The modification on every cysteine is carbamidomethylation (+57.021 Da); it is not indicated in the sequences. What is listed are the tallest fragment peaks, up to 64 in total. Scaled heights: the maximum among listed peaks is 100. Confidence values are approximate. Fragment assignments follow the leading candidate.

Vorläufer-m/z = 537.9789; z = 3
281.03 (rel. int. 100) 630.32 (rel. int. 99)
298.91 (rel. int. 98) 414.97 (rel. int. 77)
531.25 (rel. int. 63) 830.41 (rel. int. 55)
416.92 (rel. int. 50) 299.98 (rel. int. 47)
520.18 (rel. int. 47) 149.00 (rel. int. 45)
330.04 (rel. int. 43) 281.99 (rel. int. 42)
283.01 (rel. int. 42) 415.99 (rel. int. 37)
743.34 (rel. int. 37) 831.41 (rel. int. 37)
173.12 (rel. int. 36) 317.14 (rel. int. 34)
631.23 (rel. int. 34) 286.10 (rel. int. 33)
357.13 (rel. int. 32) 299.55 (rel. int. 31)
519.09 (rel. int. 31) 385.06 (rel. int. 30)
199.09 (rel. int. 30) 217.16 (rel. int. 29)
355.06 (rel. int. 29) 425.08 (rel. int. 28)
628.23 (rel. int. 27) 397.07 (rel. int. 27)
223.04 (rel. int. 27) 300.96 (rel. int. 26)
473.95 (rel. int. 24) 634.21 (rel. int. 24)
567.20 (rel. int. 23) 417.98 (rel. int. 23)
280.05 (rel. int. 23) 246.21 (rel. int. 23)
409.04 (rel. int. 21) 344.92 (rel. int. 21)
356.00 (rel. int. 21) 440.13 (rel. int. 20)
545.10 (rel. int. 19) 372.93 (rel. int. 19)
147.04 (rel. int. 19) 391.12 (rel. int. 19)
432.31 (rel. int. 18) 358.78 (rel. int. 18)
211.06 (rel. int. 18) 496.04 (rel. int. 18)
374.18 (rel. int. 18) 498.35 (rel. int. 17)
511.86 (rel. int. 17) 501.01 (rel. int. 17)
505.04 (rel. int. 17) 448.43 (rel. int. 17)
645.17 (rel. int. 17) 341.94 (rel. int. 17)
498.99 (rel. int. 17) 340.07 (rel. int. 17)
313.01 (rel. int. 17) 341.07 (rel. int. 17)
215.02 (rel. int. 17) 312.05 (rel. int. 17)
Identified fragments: 147.04 is y1 +K, 246.21 is y2 +V, 317.14 is y3 +A, 432.31 is y4 +D, 531.25 is y5 +V, 630.32 is y6 +V, 743.34 is y7 +I, 830.41 is y8 +S, 330.04 is b3 +ESL, 312.05 is b3-H2O, 631.23 is y6 iso1, 831.41 is y8 iso1
Top hit: ESLIEPLSIVVDAVK (secure, 99%)
Mods: none
Chemical formula: C73H126N16O24
Calculated mass: 1610.9131 Da
Mass error: +1.1 ppm
Share of listed intensity explained: 24%
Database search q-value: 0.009
Protein match: Cell shape-determining protein MreB (mreB, Q116R2)
Residues: 255-269
Taxon: Trichodesmium erythraeum
Neutral mass: 1610.915 Da

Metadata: Origin (species): Trichodesmium erythraeum IMS101. Sample details: strain: IMS101. Peptides were produced with trypsin as the protease. The mass spectrometer used for acquisition was Orbitrap Fusion. Fragment tolerance: 0.5 m/z.